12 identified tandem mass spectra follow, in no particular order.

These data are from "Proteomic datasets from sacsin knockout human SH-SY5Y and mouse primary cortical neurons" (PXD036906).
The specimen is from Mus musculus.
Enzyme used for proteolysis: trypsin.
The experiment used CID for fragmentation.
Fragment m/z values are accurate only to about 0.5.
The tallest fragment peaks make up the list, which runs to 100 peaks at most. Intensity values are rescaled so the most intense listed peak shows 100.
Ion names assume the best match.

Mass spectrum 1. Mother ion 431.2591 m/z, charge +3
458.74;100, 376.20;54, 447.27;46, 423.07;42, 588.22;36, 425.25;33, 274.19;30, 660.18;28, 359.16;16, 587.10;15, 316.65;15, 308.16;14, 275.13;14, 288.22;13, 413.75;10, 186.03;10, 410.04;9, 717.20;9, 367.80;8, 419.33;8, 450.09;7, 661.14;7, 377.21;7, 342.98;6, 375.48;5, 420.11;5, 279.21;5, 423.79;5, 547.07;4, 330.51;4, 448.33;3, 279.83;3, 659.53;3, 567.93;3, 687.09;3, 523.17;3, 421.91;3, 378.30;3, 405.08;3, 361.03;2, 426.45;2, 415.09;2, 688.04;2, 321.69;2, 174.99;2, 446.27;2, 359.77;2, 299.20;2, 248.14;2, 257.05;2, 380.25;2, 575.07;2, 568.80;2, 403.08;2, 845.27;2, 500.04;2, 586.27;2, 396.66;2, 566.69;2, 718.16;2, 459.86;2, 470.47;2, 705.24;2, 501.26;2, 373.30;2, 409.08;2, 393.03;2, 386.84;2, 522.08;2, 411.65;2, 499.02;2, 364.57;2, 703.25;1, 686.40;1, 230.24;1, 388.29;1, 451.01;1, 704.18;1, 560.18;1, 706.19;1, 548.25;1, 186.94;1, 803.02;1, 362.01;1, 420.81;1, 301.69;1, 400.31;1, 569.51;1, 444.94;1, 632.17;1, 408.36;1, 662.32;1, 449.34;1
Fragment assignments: y1 376.20 | y2 447.27 | y3++ 288.22 | y4++ 316.65 | b2 446.27 | b3++ 274.19 | b4 660.18 | b5 717.20 | b6++ 423.07 | b7++ 458.74 | y4-NH3++ or y4-H2O++ 308.16 | b1 or b5++ 359.16 | precursor-H2O+++ 425.25 | y1 isotope 377.21 | y2 isotope 448.33 | b4 isotope 661.14 | b5 isotope 718.16
Interpretation: [+229.1629]-ESTLGQAK[+229.1629] (0.99)
Bonds covered: 6 of 7 | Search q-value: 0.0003 | Source protein: Protein deacetylase HDAC6 (Hdac6, Q9Z2V5) | Neutral mass: 1290.755 Da

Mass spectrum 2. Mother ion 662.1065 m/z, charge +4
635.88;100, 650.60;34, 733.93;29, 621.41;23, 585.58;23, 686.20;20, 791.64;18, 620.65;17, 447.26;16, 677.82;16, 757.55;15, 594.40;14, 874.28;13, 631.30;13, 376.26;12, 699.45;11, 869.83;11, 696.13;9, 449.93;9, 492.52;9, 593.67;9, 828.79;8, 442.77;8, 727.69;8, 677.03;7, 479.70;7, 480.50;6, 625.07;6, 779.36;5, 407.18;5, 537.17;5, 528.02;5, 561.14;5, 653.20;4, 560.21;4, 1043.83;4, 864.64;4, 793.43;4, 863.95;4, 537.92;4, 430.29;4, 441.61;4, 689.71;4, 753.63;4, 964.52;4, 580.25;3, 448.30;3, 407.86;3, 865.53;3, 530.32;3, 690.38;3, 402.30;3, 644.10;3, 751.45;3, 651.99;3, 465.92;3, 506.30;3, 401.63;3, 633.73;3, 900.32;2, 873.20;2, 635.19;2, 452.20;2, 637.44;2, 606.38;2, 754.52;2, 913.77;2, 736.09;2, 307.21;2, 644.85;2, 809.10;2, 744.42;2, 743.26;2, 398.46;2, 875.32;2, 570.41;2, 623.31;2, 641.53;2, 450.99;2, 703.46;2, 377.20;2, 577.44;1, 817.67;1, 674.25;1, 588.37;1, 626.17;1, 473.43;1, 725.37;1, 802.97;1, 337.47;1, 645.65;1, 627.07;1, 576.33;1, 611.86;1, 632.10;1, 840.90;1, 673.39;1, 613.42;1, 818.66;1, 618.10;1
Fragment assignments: y1 376.26 | y2 447.26 | y6++ 449.93 | y12++ 793.43 | b14++ 874.28 | y2-NH3 430.29 | y1 isotope 377.20 | y2 isotope 448.30
Interpretation: [+229.1629]-VLGWGSAC[+57.0215]DDDTQLPQILAK[+229.1629] (0.90)
Bonds covered: 4 of 19 | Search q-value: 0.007 | Source protein: Diacylglycerol kinase delta (Dgkd, E9PUQ8) | Neutral mass: 2644.397 Da

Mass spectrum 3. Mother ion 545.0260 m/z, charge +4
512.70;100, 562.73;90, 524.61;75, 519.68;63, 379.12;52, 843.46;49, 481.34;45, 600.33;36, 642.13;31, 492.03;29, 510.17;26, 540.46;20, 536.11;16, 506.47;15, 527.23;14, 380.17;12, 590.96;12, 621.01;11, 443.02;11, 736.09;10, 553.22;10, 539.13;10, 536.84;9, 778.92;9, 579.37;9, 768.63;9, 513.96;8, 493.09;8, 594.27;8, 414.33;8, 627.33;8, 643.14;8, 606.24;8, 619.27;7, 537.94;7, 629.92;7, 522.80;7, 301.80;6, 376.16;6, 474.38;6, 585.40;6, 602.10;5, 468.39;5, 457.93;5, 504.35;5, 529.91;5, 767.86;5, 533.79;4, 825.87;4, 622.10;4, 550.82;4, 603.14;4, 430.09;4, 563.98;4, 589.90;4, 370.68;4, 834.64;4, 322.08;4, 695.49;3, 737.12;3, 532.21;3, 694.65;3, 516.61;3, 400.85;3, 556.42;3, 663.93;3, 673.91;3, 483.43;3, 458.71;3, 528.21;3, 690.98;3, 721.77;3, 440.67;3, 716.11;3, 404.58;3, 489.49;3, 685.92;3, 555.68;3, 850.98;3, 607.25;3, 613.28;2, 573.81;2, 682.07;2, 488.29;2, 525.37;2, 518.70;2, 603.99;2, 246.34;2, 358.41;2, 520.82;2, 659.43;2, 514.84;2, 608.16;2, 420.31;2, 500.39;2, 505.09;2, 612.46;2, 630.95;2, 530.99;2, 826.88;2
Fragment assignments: y3 379.12 | y4 492.03 | y5 621.01 | y6 736.09 | y12++ 768.63 | y12+++ 512.70 | b3 527.23 | b4 642.13 | b9+++ 443.02 | b10+++ 481.34 | b11++ 778.92 | b11+++ 519.68 | b12++ 843.46 | b12+++ 562.73 | b13+++ 600.33 | precursor-H2O++++ 540.46 | y3 isotope 380.17 | y4 isotope 493.09 | b3 isotope 528.21 | y5 isotope 622.10 | b4 isotope 643.14 | y6 isotope 737.12
Interpretation: [+229.1629]-ALLDFERHDDDELGFR (0.99)
Bonds covered: 7 of 15 | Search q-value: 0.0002 | Source protein: Small G protein signaling modulator 3 (Sgsm3, Q8VCZ6) | Neutral mass: 2176.075 Da

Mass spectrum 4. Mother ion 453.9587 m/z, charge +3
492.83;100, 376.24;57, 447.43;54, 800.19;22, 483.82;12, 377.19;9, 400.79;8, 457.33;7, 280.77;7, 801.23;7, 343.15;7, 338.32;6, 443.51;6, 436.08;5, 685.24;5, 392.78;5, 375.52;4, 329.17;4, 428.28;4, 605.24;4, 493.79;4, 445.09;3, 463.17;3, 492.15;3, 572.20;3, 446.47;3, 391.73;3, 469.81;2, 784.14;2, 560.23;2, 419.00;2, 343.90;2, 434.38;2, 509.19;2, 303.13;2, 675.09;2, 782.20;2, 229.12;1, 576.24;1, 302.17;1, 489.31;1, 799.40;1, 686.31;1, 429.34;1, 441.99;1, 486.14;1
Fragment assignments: y1 376.24 | y2 447.43 | y3 560.23 | y4++ 338.32 | b1 329.17 | b2 428.28 | b4 572.20 | b5 685.24 | b5++ 343.15 | b6 800.19 | b6++ 400.79 | b7++ 457.33 | b8++ 492.83 | b8-H2O++ 483.82 | y1 isotope 377.19 | b2 isotope 429.34 | b5 isotope 686.31 | b6 isotope 801.23
Interpretation: [+229.1629]-VVSGIDLAK[+229.1629] (0.99)
Bonds covered: 7 of 8 | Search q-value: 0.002 | Source protein: E3 ubiquitin-protein ligase NEDD4-like (Nedd4l, Q8CFI0) | Neutral mass: 1358.854 Da

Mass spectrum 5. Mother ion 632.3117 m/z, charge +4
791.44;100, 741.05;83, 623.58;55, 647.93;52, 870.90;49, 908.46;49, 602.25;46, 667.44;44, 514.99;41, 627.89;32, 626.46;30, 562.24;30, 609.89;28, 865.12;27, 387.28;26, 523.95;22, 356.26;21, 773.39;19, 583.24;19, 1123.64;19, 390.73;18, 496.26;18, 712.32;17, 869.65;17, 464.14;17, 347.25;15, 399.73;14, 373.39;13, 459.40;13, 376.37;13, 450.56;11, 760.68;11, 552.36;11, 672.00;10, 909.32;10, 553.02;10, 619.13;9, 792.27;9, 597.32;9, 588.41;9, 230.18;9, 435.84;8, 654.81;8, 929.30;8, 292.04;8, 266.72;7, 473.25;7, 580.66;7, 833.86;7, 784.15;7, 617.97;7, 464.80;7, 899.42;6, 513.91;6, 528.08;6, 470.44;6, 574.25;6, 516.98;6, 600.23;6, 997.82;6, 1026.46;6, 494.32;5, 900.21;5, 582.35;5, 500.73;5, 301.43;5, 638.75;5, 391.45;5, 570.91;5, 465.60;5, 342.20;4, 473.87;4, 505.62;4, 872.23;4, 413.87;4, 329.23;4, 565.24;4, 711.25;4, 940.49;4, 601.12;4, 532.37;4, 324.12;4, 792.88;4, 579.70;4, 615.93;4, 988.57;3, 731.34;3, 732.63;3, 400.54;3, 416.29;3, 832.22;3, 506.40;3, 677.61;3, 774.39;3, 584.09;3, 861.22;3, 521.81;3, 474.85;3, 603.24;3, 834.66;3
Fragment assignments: y1 376.37 | y2 532.37 | y7++ 552.36 | y8++ 609.89 | y9++ 667.44 | y10++ 741.05 | y11++ 791.44 | y12++ 865.12 | y13++ 908.46 | b2 496.26 | b3 583.24 | b4 711.25 | b4++ 356.26 | b5++ 399.73 | b7++ 523.95 | b8++ 597.32 | b9++ 654.81 | b10++ 712.32 | b14++ 940.49 | b3-H2O 565.24 | b8-H2O++ 588.41 | precursor-H2O++++ 627.89 | b3 isotope 584.09
Interpretation: [+229.1629]-EHSQSFTFDDAQQEDRK[+229.1629] (0.99)
Bonds covered: 12 of 16 | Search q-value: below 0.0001 | Source protein: Chaperone Ric-8A (Ric8a, Q3TIR3) | Neutral mass: 2525.218 Da

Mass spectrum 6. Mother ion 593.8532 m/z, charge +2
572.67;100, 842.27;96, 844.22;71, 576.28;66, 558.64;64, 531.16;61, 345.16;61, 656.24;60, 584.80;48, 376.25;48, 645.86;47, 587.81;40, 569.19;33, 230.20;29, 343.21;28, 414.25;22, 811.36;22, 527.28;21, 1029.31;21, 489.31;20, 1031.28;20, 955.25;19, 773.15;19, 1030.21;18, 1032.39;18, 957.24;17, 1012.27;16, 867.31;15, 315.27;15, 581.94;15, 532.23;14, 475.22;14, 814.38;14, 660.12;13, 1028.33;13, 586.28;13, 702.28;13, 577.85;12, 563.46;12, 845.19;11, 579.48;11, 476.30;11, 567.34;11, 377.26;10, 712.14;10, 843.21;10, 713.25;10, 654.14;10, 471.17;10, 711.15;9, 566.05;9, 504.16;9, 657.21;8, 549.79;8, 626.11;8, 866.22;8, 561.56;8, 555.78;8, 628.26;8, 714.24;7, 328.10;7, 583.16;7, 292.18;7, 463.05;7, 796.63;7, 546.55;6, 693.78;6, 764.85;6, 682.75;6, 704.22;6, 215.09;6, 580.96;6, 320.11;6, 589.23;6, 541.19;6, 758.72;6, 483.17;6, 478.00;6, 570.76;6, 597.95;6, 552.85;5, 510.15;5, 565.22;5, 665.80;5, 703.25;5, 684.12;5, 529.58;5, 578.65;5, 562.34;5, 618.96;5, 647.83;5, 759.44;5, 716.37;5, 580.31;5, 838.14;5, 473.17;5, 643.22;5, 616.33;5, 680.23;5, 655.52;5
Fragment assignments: y3 345.16 | y5 531.16 | y6 660.12 | y7 773.15 | y8 844.22 | b1 343.21 | b2 414.25 | b3 527.28 | b4 656.24 | b6 842.27 | b7 955.25 | b8 1012.27 | y3-NH3 328.10 | y6-NH3 643.22 | a1 315.27 | precursor-H2O++ 584.80 | y5 isotope 532.23 | b4 isotope 657.21 | b6 isotope 843.21 | y8 isotope 845.19
Interpretation: [+229.1629]-IALEGEIGR (0.99)
Bonds covered: 7 of 8 | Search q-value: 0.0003 | Source protein: Membrane-associated guanylate kinase, WW and PDZ domain-containing protein 3 (Magi3, Q9EQJ9) | Neutral mass: 1185.692 Da

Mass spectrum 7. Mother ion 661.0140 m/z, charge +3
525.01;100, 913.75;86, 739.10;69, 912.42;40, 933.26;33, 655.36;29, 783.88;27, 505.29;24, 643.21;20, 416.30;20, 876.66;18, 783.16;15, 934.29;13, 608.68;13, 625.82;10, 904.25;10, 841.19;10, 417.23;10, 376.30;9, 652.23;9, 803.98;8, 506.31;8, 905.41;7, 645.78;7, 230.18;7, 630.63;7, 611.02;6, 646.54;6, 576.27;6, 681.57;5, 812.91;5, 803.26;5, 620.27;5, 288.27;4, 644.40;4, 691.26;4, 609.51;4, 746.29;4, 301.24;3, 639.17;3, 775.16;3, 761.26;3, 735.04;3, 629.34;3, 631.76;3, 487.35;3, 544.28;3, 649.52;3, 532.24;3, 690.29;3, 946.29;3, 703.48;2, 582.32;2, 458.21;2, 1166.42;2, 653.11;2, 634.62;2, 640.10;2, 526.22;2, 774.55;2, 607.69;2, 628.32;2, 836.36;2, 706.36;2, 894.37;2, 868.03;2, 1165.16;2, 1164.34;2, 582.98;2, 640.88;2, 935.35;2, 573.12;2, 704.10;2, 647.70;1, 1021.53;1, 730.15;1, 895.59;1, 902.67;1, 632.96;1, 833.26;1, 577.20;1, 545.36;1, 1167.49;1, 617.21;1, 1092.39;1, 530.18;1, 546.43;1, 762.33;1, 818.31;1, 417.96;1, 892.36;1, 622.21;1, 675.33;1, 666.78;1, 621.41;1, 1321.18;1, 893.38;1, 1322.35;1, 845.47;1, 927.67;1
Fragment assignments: y1 376.30 | y2 505.29 | y3 620.27 | y4 691.26 | y5++ 525.01 | y6++ 582.32 | y7++ 611.02 | y9++ 703.48 | y10++ 783.88 | y11++ 841.19 | b1 301.24 | b2 416.30 | b3 576.27 | b5 761.26 | b7 933.26 | b8++ 645.78 | b9++ 681.57 | b10++ 739.10 | y2-H2O 487.35 | b7-H2O++ 458.21 | precursor-H2O+++ 655.36 | y2 isotope 506.31 | b3 isotope 577.20 | y3 isotope 621.41 | b5 isotope 762.33 | b7 isotope 934.29
Interpretation: [+229.1629]-ADC[+57.0215]GQGDK[+229.1629]ADEK[+229.1629] (0.99)
Bonds covered: 10 of 11 | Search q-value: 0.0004 | Source protein: tRNA (guanine(6)-N(2))-methyltransferase THUMP3 (Thumpd3, P97770) | Neutral mass: 1980.020 Da

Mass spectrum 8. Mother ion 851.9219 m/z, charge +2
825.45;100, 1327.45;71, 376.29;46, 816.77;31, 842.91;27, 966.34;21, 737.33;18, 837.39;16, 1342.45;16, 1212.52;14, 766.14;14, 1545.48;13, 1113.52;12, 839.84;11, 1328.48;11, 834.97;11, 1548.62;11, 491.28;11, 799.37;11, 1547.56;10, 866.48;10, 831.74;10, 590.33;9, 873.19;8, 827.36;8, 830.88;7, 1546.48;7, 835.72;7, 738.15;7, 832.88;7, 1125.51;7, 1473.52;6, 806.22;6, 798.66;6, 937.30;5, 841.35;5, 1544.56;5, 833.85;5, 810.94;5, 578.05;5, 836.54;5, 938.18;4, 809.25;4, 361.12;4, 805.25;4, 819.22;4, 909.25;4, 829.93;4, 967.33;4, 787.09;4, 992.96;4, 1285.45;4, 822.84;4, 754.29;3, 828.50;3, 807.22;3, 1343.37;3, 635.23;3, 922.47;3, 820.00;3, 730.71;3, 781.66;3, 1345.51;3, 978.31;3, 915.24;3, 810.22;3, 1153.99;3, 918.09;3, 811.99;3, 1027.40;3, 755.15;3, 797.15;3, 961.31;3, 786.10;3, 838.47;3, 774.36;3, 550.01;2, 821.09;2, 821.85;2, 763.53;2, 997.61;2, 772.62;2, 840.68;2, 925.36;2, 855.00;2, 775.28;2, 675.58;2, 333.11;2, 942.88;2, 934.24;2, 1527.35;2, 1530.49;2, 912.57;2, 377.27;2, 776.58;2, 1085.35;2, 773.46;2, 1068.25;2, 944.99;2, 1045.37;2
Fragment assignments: y1 376.29 | y2 491.28 | y3 590.33 | y4 737.33 | y5 866.48 | y8 1125.51 | y9 1285.45 | y10 1342.45 | b1 361.12 | b4 635.23 | b5 766.14 | b6 837.39 | b7 966.34 | b8 1113.52 | b9 1212.52 | b10 1327.45 | a1 333.11 | precursor-H2O++ 842.91 | y1 isotope 377.27 | y4 isotope 738.15 | b6 isotope 838.47 | b7 isotope 967.33 | b10 isotope 1328.48 | y10 isotope 1343.37
Interpretation: [+229.1629]-MGC[+57.0215]GMAEFVDK[+229.1629] (0.99)
Bonds covered: 10 of 10 | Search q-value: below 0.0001 | Neutral mass: 1701.829 Da

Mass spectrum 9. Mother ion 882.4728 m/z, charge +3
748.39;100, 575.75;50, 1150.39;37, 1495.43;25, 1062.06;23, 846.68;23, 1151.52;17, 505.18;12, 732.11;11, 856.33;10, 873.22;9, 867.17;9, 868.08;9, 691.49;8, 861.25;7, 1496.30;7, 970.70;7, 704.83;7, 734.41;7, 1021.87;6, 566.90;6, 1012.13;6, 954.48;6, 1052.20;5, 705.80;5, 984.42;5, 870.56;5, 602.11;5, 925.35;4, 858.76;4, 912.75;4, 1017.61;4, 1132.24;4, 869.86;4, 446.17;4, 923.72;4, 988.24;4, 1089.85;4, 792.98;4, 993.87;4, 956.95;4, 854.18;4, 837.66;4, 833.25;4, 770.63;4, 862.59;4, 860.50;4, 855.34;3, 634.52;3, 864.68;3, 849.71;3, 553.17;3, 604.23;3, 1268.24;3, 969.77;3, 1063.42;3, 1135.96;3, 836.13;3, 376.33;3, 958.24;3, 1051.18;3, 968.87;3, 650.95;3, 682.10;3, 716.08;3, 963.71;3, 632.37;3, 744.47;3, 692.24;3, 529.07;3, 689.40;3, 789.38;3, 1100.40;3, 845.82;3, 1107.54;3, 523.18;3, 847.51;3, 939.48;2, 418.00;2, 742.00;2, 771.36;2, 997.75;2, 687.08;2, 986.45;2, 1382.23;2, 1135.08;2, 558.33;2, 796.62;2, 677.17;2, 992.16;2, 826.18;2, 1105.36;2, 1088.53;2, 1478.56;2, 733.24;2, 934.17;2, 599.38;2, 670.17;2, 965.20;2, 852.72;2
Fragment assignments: y3 604.23 | y6 925.35 | y8 1150.39 | y8++ 575.75 | b5 732.11 | b7 958.24 | b8 1105.36 | b10++ 691.49 | b11 1495.43 | b11++ 748.39 | y2 or b2 505.18 | b17-H2O++ or y17-H2O++ 1062.06 | b5 isotope 733.24 | y8 isotope 1151.52 | b11 isotope 1496.30
Interpretation: [+229.1629]-QFGGLPEFYNIPQGYTVEK[+229.1629] (0.99)
Bonds covered: 7 of 18 | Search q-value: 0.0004 | Source protein: ER degradation-enhancing alpha-mannosidase-like protein 2 (Edem2, Q8BJT9) | Neutral mass: 2644.397 Da

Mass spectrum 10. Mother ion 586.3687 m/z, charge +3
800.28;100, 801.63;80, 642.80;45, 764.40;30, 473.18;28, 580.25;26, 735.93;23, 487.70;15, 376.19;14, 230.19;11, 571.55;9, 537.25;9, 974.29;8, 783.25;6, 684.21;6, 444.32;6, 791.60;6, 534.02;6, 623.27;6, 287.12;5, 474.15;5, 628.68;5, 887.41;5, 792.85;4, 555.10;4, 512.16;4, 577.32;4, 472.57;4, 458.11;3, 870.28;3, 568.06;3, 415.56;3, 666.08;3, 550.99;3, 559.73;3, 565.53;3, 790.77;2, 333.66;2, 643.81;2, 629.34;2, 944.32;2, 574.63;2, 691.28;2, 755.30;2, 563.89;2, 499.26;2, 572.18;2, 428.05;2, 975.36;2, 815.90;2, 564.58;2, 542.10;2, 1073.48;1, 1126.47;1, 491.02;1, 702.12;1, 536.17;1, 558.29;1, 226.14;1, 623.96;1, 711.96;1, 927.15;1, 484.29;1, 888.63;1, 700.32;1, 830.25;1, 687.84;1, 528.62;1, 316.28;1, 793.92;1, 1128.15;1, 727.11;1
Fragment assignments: y1 376.19 | y2 473.18 | y4 887.41 | y4++ 444.32 | y5++ 487.70 | y6++ 537.25 | y8++ 623.27 | y10++ 735.93 | b1 287.12 | b3 512.16 | b5 684.21 | b6 783.25 | b7 870.28 | b9++ 642.80 | b10++ 691.28 | b5-H2O++ 333.66 | precursor-H2O+++ 580.25 | y2 isotope 474.15
Interpretation: [+229.1629]-GPQATVSGK[+229.1629]PK[+229.1629] (0.99)
Bonds covered: 7 of 10 | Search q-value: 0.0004 | Source protein: Testis-specific Y-encoded-like protein 5 (Tspyl5, Q69ZB3) | Neutral mass: 1756.084 Da

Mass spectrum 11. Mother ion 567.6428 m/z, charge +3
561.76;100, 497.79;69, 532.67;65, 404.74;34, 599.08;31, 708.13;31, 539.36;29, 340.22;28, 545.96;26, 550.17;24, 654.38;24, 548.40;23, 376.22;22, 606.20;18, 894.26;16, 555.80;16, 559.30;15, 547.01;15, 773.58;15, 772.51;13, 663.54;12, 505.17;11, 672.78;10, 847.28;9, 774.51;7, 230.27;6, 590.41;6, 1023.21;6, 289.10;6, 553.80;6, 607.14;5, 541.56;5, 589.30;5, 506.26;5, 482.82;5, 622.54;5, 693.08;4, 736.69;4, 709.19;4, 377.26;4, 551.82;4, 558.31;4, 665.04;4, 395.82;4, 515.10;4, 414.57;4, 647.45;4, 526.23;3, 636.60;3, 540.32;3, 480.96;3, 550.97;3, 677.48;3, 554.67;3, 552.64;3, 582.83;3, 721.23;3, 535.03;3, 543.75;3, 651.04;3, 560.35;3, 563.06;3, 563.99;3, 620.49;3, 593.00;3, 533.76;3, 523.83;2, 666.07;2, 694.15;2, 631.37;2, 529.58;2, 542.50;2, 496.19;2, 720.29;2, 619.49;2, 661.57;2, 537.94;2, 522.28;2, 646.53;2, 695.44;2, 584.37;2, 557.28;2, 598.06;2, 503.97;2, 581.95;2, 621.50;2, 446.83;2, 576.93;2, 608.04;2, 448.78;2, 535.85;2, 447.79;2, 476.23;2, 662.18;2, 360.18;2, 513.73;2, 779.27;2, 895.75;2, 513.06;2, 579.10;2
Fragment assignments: y1 376.22 | y2 505.17 | y3 606.20 | b6++ 404.74 | b9++ 548.40 | b10++ 599.08 | b11++ 663.54 | y9-H2O++ 545.96 | b9-H2O++ 539.36 | b11-H2O++ or y11-NH3++ 654.38 | precursor-H2O+++ 561.76 | y2 isotope 506.26 | y3 isotope 607.14
Interpretation: [+229.1629]-FSEASGSSLTEK[+229.1629] (0.98)
Bonds covered: 4 of 11 | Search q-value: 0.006 | Source protein: Germinal-center associated nuclear protein (Mcm3ap, Q9WUU9) | Neutral mass: 1699.907 Da

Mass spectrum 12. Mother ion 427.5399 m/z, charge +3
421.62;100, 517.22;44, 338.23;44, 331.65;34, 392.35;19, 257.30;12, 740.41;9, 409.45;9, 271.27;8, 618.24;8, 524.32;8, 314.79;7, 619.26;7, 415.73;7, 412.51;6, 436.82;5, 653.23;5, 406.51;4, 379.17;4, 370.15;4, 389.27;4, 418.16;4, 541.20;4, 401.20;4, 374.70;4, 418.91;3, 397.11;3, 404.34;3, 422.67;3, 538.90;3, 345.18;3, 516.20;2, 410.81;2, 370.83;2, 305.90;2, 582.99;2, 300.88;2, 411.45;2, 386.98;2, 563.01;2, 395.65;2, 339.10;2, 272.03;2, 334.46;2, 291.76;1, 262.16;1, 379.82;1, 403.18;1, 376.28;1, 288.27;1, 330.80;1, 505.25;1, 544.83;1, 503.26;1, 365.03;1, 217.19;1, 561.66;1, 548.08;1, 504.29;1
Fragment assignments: y3 409.45 | y4 524.32 | y5 653.23 | y6 740.41 | b2 404.34 | b3++ 271.27 | b4++ 314.79 | b6++ 436.82 | y3-NH3 392.35 | precursor-H2O+++ 421.62
Interpretation: [+229.1629]-SSHSEDFSR (0.95)
Bonds covered: 5 of 8 | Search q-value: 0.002 | Source protein: RAS protein activator like 2 (Rasal2, E9PW37) | Neutral mass: 1279.598 Da